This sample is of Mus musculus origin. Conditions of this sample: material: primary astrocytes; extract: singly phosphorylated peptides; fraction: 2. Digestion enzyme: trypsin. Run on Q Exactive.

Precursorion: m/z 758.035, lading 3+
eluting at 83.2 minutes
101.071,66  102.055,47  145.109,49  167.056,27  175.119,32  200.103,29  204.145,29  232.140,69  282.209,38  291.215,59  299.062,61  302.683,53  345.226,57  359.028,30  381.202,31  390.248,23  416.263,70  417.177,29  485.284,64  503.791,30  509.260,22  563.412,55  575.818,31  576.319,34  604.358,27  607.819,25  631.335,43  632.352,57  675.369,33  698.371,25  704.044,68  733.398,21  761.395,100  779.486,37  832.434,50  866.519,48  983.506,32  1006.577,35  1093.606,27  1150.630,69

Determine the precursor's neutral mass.
Multiplying (m/z − 1.00728) by 3 gives a neutral mass of 2271.083 Da.

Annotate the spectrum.
101.071 is imm Q; 102.055 is imm E; 145.109 is whole tag; 200.103 is internal-AQ; 204.145 is a1; 232.140 is b1; 282.209 is y2^2; 291.215 is y1; 345.226 is b2; 390.248 is y4^2; 416.263 is b3; 485.284 is b4-H3PO4; 563.412 is y2; 575.818 is y9-CH4SO^2; 576.319 is y9-CH4SO^2 iso1; 607.819 is y9^2; 632.352 is b5-H3PO4; 761.395 is b6-H3PO4; 779.486 is y4; 832.434 is b7-H3PO4; 866.519 is y5; 1006.577 is y7-CH4SO; 1093.606 is y8-CH4SO; 1150.630 is y9-CH4SO

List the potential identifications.
(itraq4)-SLAS(ph)FEAQGSGM(ox)SSEK(itraq4)K(itraq4)
ID confidence: 0.99